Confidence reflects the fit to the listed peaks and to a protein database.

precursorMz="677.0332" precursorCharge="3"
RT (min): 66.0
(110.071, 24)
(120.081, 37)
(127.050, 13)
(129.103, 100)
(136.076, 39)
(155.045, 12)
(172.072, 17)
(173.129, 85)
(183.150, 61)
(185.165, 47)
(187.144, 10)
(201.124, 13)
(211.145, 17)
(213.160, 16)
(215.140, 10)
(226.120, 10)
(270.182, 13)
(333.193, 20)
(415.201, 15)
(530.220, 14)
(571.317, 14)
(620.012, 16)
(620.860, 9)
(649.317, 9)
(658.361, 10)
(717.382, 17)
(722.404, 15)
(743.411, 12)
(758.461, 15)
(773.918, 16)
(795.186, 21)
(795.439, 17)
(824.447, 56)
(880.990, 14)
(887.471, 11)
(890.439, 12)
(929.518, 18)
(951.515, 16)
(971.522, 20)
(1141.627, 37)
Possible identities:
1. GNPITIFQERDPSKIKW (high, 99%)
Mods: none
Calculated mass: 2028.0793 Da
Precursor error: -0.7 ppm
Matched intensity: 27%
Protein's organism: Homo sapiens
Neutral mass: 2028.078 Da
Stretches of unproven order: G1-N2, Q8-D11, P12-I15, K16-W17
Matched peaks: y13^2 824.447; imm F 120.081; y2 333.193; y15^2 929.518; y11^2 717.382; b2 172.072; y12^2 773.918; y15^3 620.012; y6 758.461; y14^2 880.990; b7 743.411; b2-NH3 155.045

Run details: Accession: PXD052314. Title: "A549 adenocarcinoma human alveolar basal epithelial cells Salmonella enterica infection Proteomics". Organisms in this study: Escherichia coli and Homo sapiens. Conditions of this sample: strain: A549; material: cells. Enzyme field: none; sample not digested. The peptide ions were fragmented by HCD; the mass spectrometer was Orbitrap Exploris 480.